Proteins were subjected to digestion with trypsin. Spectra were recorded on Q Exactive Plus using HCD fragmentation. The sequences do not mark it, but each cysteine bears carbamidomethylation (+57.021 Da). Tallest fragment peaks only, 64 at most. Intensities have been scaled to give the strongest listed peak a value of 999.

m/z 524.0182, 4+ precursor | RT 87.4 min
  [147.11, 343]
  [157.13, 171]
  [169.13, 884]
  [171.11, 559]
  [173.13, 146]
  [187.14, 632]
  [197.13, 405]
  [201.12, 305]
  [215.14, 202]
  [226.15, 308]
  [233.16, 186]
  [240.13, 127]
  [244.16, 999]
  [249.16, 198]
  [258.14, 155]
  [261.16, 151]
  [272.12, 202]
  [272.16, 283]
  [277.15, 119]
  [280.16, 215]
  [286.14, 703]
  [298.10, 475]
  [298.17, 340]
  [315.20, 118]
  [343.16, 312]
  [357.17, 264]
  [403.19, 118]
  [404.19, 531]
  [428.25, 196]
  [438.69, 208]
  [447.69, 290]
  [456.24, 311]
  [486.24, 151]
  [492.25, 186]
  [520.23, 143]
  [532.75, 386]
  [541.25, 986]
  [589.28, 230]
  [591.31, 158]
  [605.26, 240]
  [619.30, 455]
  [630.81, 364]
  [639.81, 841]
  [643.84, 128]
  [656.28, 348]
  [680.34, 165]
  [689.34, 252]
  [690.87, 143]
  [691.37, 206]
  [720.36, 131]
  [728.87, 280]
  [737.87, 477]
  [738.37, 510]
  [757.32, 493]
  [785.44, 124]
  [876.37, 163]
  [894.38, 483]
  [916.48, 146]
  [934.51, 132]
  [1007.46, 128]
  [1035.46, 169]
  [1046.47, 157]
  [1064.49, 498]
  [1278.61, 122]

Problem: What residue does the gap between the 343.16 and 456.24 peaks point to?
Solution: The residue mass of leucine or isoleucine (L/I) is 113.08, which matches the gap of 113.08.

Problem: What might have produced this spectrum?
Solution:
- AVGDLYPVTIGLHTDHCPK (prob. 99%)

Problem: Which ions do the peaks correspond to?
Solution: 147.11 -> y1 | 244.16 -> y2 | 404.19 -> y3 | 541.25 -> y4 | 656.28 -> y5 | 757.32 -> y6 | 894.38 -> y7 | 447.69 -> y7++ | 1007.46 -> y8 | 1064.49 -> y9 | 532.75 -> y9++ | 1278.61 -> y11 | 639.81 -> y11++ | 689.34 -> y12++ | 737.87 -> y13++ | 492.25 -> y13+++ | 171.11 -> b2 | 343.16 -> b4 | 456.24 -> b5 | 619.30 -> b6 | 226.15 -> y2-H2O | 876.37 -> y7-H2O | 438.69 -> y7-H2O++ | 1046.47 -> y9-H2O | 630.81 -> y11-H2O++ | 680.34 -> y12-H2O++ | 728.87 -> y13-H2O++ | 428.25 -> a5 | 591.31 -> a6 | 169.13 -> int(PV-CO) | 173.13 -> int(VT-CO) | 187.14 -> int(TI-CO) | 197.13 -> int(PV) | 201.12 -> int(VT) | 215.14 -> int(TI) | 249.16 -> int(LY-CO) | 272.12 -> int(VGD) | 272.16 -> int(TIG) | 277.15 -> int(LY) | 280.16 -> int(PVT-H2O) | 286.14 -> int(GDL) | 298.10 -> int(HC) | 298.17 -> int(PVT) | 738.37 -> y13++ isotope

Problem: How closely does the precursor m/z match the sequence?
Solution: Taking 524.0176 as the calculated m/z, the error equals +1.2 ppm.

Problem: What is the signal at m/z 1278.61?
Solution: m/z 1278.61 represents y11, namely the last 11 residues (TIGLHTDHCPK), charge 1+.

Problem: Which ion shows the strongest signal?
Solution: That's y2 at m/z 244.16, in other words the last 2 residues (PK), charge 1+.

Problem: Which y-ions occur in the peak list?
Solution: y1, y2, y3, y4, y5, y6, y7, y8, y9, y11, y12 and y13.